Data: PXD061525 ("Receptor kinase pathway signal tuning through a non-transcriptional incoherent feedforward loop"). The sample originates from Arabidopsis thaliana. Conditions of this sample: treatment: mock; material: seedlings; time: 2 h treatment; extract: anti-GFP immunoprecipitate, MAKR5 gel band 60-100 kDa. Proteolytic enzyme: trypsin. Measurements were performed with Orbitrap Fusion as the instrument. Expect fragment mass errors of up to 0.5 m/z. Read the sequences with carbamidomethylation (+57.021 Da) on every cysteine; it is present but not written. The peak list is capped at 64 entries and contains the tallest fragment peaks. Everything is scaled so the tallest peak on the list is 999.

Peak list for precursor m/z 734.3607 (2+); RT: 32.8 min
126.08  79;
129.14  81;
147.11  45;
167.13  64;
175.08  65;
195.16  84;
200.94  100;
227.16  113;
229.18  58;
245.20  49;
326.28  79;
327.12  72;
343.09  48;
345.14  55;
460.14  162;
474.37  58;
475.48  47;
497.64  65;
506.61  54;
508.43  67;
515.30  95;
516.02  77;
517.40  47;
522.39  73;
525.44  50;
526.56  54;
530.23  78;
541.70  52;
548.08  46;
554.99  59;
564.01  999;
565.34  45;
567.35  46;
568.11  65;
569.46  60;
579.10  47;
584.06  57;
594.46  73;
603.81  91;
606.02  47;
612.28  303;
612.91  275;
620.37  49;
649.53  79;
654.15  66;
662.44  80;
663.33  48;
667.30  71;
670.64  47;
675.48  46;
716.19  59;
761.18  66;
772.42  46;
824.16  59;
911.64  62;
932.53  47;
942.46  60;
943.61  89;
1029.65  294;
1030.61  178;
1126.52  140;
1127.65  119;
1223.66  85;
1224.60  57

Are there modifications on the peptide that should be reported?
Yes, the peptide is modified: acetylation on the N-terminus.

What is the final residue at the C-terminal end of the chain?
Lysine, K.

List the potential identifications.
(+42.01)-AMPPPGNVTTPSEK (confidence 99%)

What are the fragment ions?
147.11 y(1) +K
460.14 y(4) +PSE
662.44 y(6) +TT
932.53 y(9) +GNV
1029.65 y(10) +P
515.30 y(10) 2+
1126.52 y(11) +P
564.01 y(11) 2+
1223.66 y(12) +P
612.28 y(12) 2+
245.20 b(2) +(+42.01)-AM
129.14 y(1)-H2O
345.14 y(3)-H2O
227.16 b(2)-H2O
508.43 a(5)
565.34 a(6)
1030.61 y(10) isotope
1127.65 y(11) isotope
1224.60 y(12) isotope

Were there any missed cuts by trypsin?
Count: 0.

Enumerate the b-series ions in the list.
b2.